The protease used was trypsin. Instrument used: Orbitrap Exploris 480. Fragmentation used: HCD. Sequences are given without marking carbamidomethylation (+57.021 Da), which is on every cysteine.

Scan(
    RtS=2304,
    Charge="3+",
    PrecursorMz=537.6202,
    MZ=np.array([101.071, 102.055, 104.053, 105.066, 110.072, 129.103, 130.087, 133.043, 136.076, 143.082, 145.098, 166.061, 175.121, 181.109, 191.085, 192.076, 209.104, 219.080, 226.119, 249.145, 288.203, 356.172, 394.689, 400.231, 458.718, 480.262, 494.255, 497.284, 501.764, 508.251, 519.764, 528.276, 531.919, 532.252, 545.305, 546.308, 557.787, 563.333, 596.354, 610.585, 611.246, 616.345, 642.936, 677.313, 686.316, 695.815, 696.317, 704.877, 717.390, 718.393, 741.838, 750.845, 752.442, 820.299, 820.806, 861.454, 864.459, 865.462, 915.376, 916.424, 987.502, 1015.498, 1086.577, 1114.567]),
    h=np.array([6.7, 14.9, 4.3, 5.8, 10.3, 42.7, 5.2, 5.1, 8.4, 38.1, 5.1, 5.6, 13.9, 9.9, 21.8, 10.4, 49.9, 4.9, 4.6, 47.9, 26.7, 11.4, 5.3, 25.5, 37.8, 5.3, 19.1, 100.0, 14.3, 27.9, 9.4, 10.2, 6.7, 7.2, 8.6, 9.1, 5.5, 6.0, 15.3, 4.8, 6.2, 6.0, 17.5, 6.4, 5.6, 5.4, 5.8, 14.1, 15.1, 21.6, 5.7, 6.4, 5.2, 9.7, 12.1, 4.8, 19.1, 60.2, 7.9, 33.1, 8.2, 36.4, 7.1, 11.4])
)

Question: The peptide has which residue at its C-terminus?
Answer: Residue: arginine (R).

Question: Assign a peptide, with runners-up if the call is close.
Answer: TTHRYEAGVVPPGAR
Probability: 99%

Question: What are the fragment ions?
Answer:
102.055: imm E
110.072: imm H
136.076: imm Y
175.121: y1
226.119: internal PGA
249.145: y5 2+
394.689: b6 2+
400.231: y4
458.718: b8 2+
480.262: y5-NH3
497.284: y5
508.251: b9 2+
557.787: b10 2+
596.354: y6
704.877: y13 2+
752.442: y8
916.424: b8
987.502: a9
1015.498: b9
1086.577: a10
1114.567: b10

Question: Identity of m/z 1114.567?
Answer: Identity of m/z 1114.567: b10 - the first 10 residues (TTHRYEAGVV), charge 1+.

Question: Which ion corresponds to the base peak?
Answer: Assignment for m/z 497.284: y5, i.e. the last 5 residues (PPGAR), charge 1+.

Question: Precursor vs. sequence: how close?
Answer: Calculated m/z: 537.6181; error: +3.9 ppm.